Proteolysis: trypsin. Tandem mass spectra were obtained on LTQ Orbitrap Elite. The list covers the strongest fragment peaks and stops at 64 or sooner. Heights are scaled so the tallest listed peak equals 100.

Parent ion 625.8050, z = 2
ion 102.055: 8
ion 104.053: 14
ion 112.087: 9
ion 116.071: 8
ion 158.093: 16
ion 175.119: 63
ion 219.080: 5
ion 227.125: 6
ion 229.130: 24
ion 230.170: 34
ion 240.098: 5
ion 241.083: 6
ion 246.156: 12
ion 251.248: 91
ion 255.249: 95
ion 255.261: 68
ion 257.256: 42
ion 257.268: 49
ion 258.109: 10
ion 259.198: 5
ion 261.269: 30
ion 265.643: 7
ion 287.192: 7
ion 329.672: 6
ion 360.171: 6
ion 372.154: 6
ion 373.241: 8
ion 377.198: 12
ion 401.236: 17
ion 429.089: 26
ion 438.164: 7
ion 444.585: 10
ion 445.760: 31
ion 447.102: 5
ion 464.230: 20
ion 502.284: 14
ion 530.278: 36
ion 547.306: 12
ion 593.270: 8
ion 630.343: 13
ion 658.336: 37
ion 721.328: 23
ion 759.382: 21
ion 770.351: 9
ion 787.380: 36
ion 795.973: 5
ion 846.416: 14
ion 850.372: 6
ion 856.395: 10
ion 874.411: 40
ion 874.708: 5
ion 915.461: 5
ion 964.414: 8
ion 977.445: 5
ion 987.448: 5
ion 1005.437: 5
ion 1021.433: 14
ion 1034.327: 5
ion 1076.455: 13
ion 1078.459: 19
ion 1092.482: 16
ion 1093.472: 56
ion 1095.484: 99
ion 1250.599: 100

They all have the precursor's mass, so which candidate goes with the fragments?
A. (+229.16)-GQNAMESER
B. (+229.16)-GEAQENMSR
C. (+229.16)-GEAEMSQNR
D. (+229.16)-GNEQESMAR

D = (+229.16)-GNEQESMAR.

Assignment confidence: 99%
Labelled peaks: 102.055 E immonium | 104.053 M immonium | 112.087 R-17 immonium | 158.093 y1-17 | 175.119 y1 | 229.130 y2-17 | 230.170 whole tag | 246.156 y2 | 259.198 a1 | 287.192 b1 | 360.171 y3-17 | 372.154 internal NEQ | 373.241 a2 | 377.198 y3 | 401.236 b2 | 464.230 y4 | 502.284 a3 | 530.278 b3 | 593.270 y5 | 630.343 a4 | 658.336 b4 | 721.328 y6 | 759.382 a5 | 770.351 b5-17 | 787.380 b5 | 846.416 a6 | 850.372 y7 | 856.395 b6-18 | 874.411 b6 | 964.414 y8 | 987.448 b7-18 | 1250.599 precursor